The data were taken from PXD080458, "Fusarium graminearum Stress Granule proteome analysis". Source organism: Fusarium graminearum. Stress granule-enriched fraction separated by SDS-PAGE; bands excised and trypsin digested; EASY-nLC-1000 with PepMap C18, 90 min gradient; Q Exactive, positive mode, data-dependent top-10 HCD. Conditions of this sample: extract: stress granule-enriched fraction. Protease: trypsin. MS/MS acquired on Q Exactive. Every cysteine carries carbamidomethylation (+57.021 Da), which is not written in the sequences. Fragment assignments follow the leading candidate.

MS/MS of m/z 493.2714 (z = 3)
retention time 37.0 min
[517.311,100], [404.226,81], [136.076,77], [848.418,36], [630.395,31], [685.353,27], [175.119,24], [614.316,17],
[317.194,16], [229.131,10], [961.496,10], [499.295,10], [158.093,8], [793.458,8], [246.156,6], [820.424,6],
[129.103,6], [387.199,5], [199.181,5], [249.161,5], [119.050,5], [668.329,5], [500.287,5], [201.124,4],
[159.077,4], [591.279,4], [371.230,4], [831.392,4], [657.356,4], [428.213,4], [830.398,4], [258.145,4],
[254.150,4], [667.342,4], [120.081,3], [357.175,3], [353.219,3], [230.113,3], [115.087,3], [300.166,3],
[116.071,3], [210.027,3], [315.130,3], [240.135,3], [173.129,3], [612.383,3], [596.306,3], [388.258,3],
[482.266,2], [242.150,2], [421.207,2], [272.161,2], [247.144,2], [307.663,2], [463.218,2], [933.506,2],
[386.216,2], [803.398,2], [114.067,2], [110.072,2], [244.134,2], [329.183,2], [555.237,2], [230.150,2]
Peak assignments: 175.119 y1; 246.156 y2; 317.194 y3; 404.226 y4; 517.311 y5; 630.395 y6; 793.458 y7; 258.145 b2; 371.230 b3; 614.316 b5; 307.663 b5²⁺; 685.353 b6; 848.418 b7; 961.496 b8; 158.093 y1-NH3; 229.131 y2-NH3; 300.166 y3-NH3; 386.216 y4-H2O; 387.199 y4-NH3; 500.287 y5-NH3; 612.383 y6-H2O; 240.135 b2-H2O; 353.219 b3-H2O; 482.266 b4-NH3; 596.306 b5-H2O; 667.342 b6-H2O; 668.329 b6-NH3; 831.392 b7-NH3; 230.150 a2; 657.356 a6; 820.424 a7; 933.506 a8; 159.077 internal SA; 173.129 internal LS-CO; 201.124 internal LS; 230.113 internal SAA; 242.150 internal LQ; 254.150 internal LSA-H2O; 272.161 internal LSA; 315.130 internal QDA; 357.175 internal LQD; 428.213 internal LQDA; 463.218 internal DAYI; 136.076 imm(Y)
Best hit: KELQDAYILSAAR
Confidence: confident, 99%
Could also be: n/a
Modifications: none
Molecular formula: C65H108N18O21
Calculated mass: 1476.7936 Da
Error: -0.9 ppm
Intensity explained: 89%
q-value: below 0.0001
Organism: Gibberella zeae
Precursor neutral mass: 1476.792 Da
Order taken from the database: K1-E2, Q4-D5